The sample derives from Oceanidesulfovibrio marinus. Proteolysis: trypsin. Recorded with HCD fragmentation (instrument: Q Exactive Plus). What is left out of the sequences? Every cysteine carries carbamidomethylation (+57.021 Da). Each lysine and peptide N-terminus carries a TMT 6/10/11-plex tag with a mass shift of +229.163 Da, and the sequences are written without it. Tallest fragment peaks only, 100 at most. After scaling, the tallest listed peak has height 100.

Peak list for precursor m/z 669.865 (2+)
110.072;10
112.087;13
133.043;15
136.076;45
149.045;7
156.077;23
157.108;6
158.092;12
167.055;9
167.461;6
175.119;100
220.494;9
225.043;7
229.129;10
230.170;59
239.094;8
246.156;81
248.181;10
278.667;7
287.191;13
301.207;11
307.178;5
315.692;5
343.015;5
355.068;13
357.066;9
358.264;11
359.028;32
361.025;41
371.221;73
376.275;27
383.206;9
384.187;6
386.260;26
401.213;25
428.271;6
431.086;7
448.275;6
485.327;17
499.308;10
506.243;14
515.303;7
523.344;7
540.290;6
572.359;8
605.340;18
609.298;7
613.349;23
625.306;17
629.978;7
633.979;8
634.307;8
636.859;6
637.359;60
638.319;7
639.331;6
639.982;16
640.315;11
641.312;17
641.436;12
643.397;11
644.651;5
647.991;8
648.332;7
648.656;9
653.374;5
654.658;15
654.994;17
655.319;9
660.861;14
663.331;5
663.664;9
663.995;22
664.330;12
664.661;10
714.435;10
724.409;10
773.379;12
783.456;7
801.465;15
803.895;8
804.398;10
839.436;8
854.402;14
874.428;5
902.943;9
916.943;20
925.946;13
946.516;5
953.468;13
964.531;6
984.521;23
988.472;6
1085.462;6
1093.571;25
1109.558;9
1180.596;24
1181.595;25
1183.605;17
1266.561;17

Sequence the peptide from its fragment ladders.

The precursor appears at m/z 669.865 with charge 2+; its neutral mass is 1337.715 Da.

y ladder as read from the C-terminus, with water plus a proton (19.018) as the base:
y1 175.119: +156.101 = R
y2 246.156: +71.037 = A
y(n) 854.402: +608.246 = residues left unassigned
y(n) 953.468: +99.066 = V
From the last y ion up to MH+: 385.25 = perhaps R, or G + V, after taking off the terminal +229.16 (order unknown)

b series from the N-terminal end, starting value H+ (1.007):
b1 287.191: +286.184 = G with the terminal +229.16
b2 386.260: +99.069 = V
b3 485.327: +99.067 = V
b4 572.359: +87.032 = S
b5 643.397: +71.038 = A
b6 714.435: +71.038 = A
b7 801.465: +87.030 = S
b8 964.531: +163.066 = Y
b9 1093.571: +129.040 = E
Mass difference, last b ion to MH+ minus H2O: 227.14 = perhaps A + R, or L/I + N, or Q + V (order unknown)

Assigned peptide GVVSAASYEAR, theoretical mass 1337.714 Da.

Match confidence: 99%
Assignments:
mz,ion
112.087,R-NH3 immonium
136.076,Y immonium
157.108,y1-H2O+
158.092,y1-NH3+
175.119,y1+
229.129,y2-NH3+
230.170,tag ion
246.156,y2+
287.191,b1+
358.264,a2+
384.187,y7++
386.260,b2+
485.327,b3+
572.359,b4+
643.397,b5+
660.861,prec-H2O++
714.435,b6+
783.456,b7-H2O+
801.465,b7+
854.402,y8+
946.516,b8-H2O+
953.468,y9+
964.531,b8+
1093.571,b9+